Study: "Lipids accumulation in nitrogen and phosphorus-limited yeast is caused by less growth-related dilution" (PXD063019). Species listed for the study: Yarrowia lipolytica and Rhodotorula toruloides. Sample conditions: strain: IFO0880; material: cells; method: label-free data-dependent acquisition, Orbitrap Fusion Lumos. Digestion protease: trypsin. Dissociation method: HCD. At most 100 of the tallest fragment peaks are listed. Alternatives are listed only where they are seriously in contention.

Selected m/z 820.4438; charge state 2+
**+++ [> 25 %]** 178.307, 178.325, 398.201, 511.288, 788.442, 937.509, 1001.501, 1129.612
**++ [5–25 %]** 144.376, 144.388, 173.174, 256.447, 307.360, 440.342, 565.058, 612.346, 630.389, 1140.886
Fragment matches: {"1001.501": "y9", "1129.612": "y10", "398.201": "b4", "511.288": "b5", "612.346": "y6-CH4SO", "937.509": "y9-CH4SO", "788.442": "parent-CH4SO 2+"}
Leading candidate: TPQAIKPVEGVPM[+15.9949]TR, 60%; else none of these, 40%
Neutral mass: 1638.873 Da